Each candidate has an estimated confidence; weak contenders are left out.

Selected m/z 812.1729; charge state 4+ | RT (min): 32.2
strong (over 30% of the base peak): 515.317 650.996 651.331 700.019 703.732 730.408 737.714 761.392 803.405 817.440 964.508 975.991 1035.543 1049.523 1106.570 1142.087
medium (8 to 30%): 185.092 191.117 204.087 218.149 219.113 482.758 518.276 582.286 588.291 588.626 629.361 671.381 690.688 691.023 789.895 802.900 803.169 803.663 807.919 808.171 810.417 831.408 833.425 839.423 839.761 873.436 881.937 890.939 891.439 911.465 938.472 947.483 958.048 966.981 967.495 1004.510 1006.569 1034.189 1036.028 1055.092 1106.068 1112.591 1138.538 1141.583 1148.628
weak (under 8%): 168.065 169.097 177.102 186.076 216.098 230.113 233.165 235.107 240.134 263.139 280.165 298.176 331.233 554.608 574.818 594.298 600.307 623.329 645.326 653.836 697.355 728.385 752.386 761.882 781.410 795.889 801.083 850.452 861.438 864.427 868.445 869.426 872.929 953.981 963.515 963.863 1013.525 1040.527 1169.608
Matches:
1) QSLTPVPSGPGPSLPEPHGVYLRM(+15.99)FPGEVAL (confidence 0.60)
2) something else (confidence 0.40)
Observed mass: 3244.662 Da
Assignments: b2 (216.098), int(TPV-H2O) (280.165), int(TPV) (298.176), y9^2+ (518.276), y10^2+ (574.818), y12-NH3^2+ (697.355), y21^3+ (761.392), precursor-NH3^4+ (807.919), precursor-NH3^4+ 13C (808.171), b10-NH3 (947.483), b10 (964.508), b11-NH3 (1004.510), y9 (1035.543), b21-H2O^2+ (1040.527), b21^2+ (1049.523), b22^2+ (1106.068), b22^2+ 13C (1106.570), y21^2+ (1141.583), y21^2+ 13C (1142.087), y10 (1148.628)

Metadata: The proteins underwent trypsin digestion. Dissociation method: HCD.